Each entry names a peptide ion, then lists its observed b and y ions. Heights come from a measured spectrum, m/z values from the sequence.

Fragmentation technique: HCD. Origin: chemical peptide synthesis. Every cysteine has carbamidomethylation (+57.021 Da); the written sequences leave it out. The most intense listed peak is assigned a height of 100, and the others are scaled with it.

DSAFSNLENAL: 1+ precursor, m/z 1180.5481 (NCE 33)
132.102  3 [y1]
203.066  11 [b2]
203.139  7 [y2]
274.103  74 [b3]
317.182  12 [y3]
421.172  63 [b4]
446.225  7 [y4]
508.204  34 [b5]
559.309  3 [y5]
622.247  29 [b6]
735.331  100 [b7]
864.373  16 [b8]
978.416  4 [b9]
1049.453  23 [b10]

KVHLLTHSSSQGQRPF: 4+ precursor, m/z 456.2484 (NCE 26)
166.086  6 [y1]
263.139  16 [y2]
274.153  3 [y4²⁺]
302.664  15 [y5²⁺]
335.194  7 [b9³⁺]
364.205  9 [b10³⁺]
365.230  10 [b3]
406.891  14 [b11³⁺]
415.256  9 [b7²⁺]
419.240  32 [y3]
425.898  21 [b12³⁺]
478.314  5 [b4]
502.288  6 [b9²⁺]
520.618  22 [b14³⁺]
532.274  3 [y14³⁺]
545.804  41 [b10²⁺]
547.299  36 [y4]
604.320  100 [y5]
609.833  15 [b11²⁺]
616.294  5 [y11²⁺]
638.344  10 [b12²⁺]
672.836  5 [y12²⁺]
732.379  3 [y6]

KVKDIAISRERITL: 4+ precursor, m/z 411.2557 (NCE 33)
132.102  6 [y1]
228.171  6 [b2]
233.150  5 [y2]
236.150  4 [b4²⁺]
356.266  1 [b3]
437.759  38 [y7²⁺]
471.293  4 [b4]
472.284  7 [y12³⁺]
494.301  67 [y8²⁺]
502.335  2 [y4]
505.307  4 [y13³⁺]
529.819  100 [y9²⁺]
586.362  18 [y10²⁺]
631.377  1 [y5]
643.875  19 [y11²⁺]
707.922  6 [y12²⁺]

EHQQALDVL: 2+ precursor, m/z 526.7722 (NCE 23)
132.102  28 [y1]
231.170  19 [y2]
267.109  2 [b2]
297.635  2 [b5²⁺]
346.197  3 [y3]
354.177  5 [b6²⁺]
395.167  3 [b3]
411.691  40 [b7²⁺]
459.281  1 [y4]
461.225  17 [b8²⁺]
523.226  5 [b4]
594.263  15 [b5]
707.347  20 [b6]
822.374  100 [b7]
921.442  42 [b8]

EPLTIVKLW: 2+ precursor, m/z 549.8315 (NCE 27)
205.097  43 [y1]
227.103  5 [b2]
318.181  23 [y2]
329.718  2 [y5²⁺]
340.187  3 [b3]
380.242  5 [y6²⁺]
436.784  8 [y7²⁺]
441.234  2 [b4]
446.276  48 [y3]
485.310  13 [y8²⁺]
545.345  100 [y4]
554.318  2 [b5]
653.387  1 [b6]
658.429  64 [y5]
759.476  55 [y6]
872.560  20 [y7]
894.566  7 [b8]

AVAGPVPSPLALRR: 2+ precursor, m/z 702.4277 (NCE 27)
171.113  16 [b2]
175.119  61 [y1]
242.150  16 [b3]
299.171  15 [b4]
396.224  27 [b5]
455.285  73 [y8²⁺]
495.293  33 [b6]
553.346  51 [y10²⁺]
581.856  98 [y11²⁺]
617.375  100 [y12²⁺]
666.909  19 [y13²⁺]
725.478  12 [y6]
909.563  77 [y8]
1105.684  10 [y10]
1229.736  26 [b13]
1233.743  11 [y12]

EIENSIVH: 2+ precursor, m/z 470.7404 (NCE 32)
156.077  100 [y1]
243.134  6 [b2]
255.145  45 [y2]
368.229  5 [y3]
455.261  12 [y4]
569.304  16 [y5]
698.347  20 [y6]
785.404  1 [b7]

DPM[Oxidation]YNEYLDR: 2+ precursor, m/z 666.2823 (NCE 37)
175.119  84 [y1]
213.087  11 [b2]
290.146  20 [y2]
360.122  24 [b3]
403.230  23 [y3]
523.186  3 [b4]
566.293  47 [y4]
608.769  5 [y9²⁺]
695.336  34 [y5]
809.379  71 [y6]
972.442  100 [y7]
1119.478  8 [y8]

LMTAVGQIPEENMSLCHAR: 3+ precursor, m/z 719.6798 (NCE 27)
175.119  3 [y1]
245.132  17 [b2]
246.156  2 [y2]
346.180  9 [b3]
372.185  2 [y6²⁺]
383.215  3 [y3]
417.217  8 [b4]
437.705  1 [y7²⁺]
494.726  2 [y8²⁺]
516.285  4 [b5]
543.246  8 [y4]
559.247  3 [y9²⁺]
623.769  2 [y10²⁺]
656.330  4 [y5]
672.295  100 [y11²⁺]
701.365  4 [b7]
728.837  22 [y12²⁺]
743.362  14 [y6]
792.867  3 [y13²⁺]
814.449  2 [b8]
821.377  40 [y14²⁺]
870.911  19 [y15²⁺]
874.402  6 [y7]
906.430  10 [y16²⁺]
956.954  21 [y17²⁺]
988.445  6 [y8]
1022.474  3 [y18²⁺]
1117.488  5 [y9]
1246.530  3 [y10]
1343.583  70 [y11]
1456.667  4 [y12]
1584.726  1 [y13]

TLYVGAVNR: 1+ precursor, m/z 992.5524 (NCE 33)
175.119  100 [y1]
215.139  55 [b2]
378.202  97 [b3]
459.267  29 [y4]
516.289  24 [y5]
605.329  46 [b6]
615.357  16 [y6]
704.398  17 [b7]
778.421  21 [y7]

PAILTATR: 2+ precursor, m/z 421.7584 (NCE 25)
169.097  81 [b2]
175.119  4 [y1]
276.167  3 [y2]
282.181  44 [b3]
347.204  10 [y3]
395.265  8 [b4]
448.251  55 [y4]
496.313  1 [b5]
561.336  87 [y5]
674.420  100 [y6]
745.457  63 [y7]

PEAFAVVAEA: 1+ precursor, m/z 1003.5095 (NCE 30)
227.103  24 [b2]
290.135  5 [y3]
298.140  93 [b3]
445.208  48 [b4]
516.245  69 [b5]
615.314  100 [b6]
714.382  32 [b7]
785.419  11 [b8]
914.462  7 [b9]

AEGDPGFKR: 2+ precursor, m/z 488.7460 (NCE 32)
175.119  28 [y1]
201.087  21 [b2]
258.108  6 [b3]
302.682  34 [y5²⁺]
303.214  2 [y2]
373.135  5 [b4]
388.706  5 [y7²⁺]
453.227  3 [y8²⁺]
507.304  9 [y4]
604.357  100 [y5]
719.383  3 [y6]
776.405  17 [y7]

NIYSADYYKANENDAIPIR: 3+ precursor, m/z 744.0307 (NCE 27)
175.119  4 [y1]
228.134  31 [b2]
385.256  36 [y3]
391.198  10 [b3]
478.230  1 [b4]
498.340  4 [y4]
569.377  13 [y5]
620.836  7 [y11²⁺]
684.404  4 [y6]
702.367  6 [y12²⁺]
783.899  10 [y13²⁺]
798.447  8 [y7]
841.413  14 [y14²⁺]
876.931  15 [y15²⁺]
920.447  43 [y16²⁺]
927.489  4 [y8]
1001.979  100 [y17²⁺]
1041.532  11 [y9]
1058.521  1 [y18²⁺]
1112.569  22 [y10]
1240.664  8 [y11]
1403.728  5 [y12]